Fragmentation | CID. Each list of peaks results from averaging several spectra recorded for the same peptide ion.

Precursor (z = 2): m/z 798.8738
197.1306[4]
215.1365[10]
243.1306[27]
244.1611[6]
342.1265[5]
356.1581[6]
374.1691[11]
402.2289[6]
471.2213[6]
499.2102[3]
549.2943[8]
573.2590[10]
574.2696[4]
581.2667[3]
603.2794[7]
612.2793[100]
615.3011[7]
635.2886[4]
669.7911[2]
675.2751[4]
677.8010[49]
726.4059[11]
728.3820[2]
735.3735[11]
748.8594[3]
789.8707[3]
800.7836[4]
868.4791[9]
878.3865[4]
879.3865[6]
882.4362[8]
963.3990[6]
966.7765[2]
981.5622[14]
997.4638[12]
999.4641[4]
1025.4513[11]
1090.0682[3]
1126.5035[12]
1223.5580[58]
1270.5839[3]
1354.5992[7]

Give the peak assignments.
mz,ion
244.1611,y2
402.2289,y4
549.2943,y5
735.3735,y6
882.4362,y7
997.4638,y8
1126.5035,y9
1223.5580,y10
612.2793,y10^2
1354.5992,y11
677.8010,y11^2
243.1306,b2
374.1691,b3
471.2213,b4
603.2794,y10-H2O^2
356.1581,b3-H2O
215.1365,a2
342.1265,int. PED
675.2751,int. PEDFW

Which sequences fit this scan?
ELMPEDFWFSAPK
Estimated probability: 0.99

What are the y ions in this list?
y2, y4, y5, y6, y7, y8, y9, y10 and y11.

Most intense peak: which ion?
You are looking at y10^2 at m/z 612.2793, which corresponds to the last 10 residues (PEDFWFSAPK), charge 2+.

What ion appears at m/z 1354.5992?
At m/z 1354.5992 the ion is y11, which denotes the last 11 residues (MPEDFWFSAPK), charge 1+.

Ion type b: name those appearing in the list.
b2, b3 and b4.